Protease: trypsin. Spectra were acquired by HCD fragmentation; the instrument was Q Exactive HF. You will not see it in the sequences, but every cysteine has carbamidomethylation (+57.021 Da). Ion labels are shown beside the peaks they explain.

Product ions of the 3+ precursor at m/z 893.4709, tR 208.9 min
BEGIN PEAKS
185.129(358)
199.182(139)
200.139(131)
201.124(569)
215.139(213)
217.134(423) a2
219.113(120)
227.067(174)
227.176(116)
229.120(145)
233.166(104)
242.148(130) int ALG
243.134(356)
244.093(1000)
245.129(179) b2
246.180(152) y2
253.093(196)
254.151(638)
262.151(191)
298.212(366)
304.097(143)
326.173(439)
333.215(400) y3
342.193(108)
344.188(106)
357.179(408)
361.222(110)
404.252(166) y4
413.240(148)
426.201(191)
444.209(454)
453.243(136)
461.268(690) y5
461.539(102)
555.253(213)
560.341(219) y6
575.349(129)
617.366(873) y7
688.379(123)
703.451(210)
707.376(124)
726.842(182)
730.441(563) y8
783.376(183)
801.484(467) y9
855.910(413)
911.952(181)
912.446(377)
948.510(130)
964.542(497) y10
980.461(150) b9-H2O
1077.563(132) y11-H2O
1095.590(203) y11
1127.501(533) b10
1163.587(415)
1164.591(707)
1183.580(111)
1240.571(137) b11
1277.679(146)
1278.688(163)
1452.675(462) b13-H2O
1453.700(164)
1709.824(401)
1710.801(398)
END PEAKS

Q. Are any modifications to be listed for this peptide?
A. No, there is none to report.

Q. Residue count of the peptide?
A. 25 residues in total.

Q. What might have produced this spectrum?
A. FPPFSSAYTELETIMYALGVGASVK [confident, 99%]